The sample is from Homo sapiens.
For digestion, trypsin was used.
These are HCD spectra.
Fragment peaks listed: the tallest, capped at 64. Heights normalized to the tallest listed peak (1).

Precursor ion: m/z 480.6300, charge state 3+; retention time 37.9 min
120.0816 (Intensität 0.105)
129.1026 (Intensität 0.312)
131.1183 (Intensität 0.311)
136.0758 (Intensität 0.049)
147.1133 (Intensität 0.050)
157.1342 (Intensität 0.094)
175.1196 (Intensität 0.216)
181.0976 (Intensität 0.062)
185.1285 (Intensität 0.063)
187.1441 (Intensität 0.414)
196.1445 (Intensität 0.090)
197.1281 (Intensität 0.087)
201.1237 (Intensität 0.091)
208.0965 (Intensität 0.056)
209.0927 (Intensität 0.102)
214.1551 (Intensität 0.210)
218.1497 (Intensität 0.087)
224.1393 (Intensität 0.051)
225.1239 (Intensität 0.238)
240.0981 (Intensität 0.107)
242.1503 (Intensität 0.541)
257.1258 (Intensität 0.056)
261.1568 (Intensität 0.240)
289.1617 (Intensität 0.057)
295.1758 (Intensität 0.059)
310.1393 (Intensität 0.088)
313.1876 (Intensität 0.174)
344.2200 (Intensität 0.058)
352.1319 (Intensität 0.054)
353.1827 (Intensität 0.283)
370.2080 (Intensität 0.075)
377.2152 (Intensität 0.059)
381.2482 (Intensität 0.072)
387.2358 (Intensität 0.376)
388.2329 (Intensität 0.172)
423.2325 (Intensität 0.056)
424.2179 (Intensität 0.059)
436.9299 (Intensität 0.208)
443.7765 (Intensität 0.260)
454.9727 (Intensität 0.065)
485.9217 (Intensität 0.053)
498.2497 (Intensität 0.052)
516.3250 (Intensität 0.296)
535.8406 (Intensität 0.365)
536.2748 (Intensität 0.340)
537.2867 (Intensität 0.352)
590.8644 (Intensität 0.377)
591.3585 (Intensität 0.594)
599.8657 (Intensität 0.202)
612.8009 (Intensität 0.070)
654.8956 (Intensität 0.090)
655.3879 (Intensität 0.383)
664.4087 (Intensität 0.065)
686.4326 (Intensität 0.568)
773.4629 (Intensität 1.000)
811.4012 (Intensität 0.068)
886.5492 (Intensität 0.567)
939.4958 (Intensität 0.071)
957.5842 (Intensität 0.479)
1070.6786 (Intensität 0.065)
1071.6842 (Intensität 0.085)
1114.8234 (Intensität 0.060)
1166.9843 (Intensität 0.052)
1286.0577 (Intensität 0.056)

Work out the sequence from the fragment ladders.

The precursor at m/z 480.6300, charge 3+, has a neutral mass of 1438.868 Da.

From the C-terminus, the y series, with water plus one proton (19.018) as its origin:
y1 175.1196: +156.1018 = R
y2 289.1617: +114.0421 = N
y3 388.2329: +99.0712 = V
y4 516.3250: +128.0921 = K
y6 686.4326: +170.1076 = a gap, perhaps A + V, or G + L/I
y7 773.4629: +87.0303 = S
y8 886.5492: +113.0863 = L/I
y9 957.5842: +71.0350 = A
y10 1070.6786: +113.0944 = L/I
Remainder from the last y ion to MH+: 369.20 = a stretch that the mass alone does not identify

b series, N-terminal end first, starting from the mass of a proton (1.007):
b2 242.1503: +241.1430 = a gap, perhaps L/I + Q
b3 370.2080: +128.0577 = Q

Combined: <gap 241.1430>QLALS<gap 170.1076>KVNR. These steps give only the mass of each gap. Read L as L or I.

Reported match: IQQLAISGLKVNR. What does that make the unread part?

241.1430 = IQ (calculated 241.143)
170.1076 = GL (calculated 170.106)
Peptide mass: 1438.862 Da (calculated).

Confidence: confident, 99%
Peak annotations: 157.1342 int LA-CO; 175.1196 y1; 185.1285 int LA; 201.1237 int IS; 214.1551 a2; 224.1393 b2-H2O; 225.1239 b2-NH3; 242.1503 b2; 257.1258 int QQ; 289.1617 y2; 313.1876 int QLA; 353.1827 b3-NH3; 370.2080 b3; 387.2358 y7^2; 388.2329 y3; 443.7765 y8^2; 516.3250 y4; 535.8406 y10^2; 590.8644 y11-H2O^2; 591.3585 y11-NH3^2; 599.8657 y11^2; 654.8956 y12-H2O^2; 655.3879 y12-NH3^2; 686.4326 y6; 773.4629 y7; 886.5492 y8; 957.5842 y9; 1070.6786 y10; 1071.6842 y10 isotope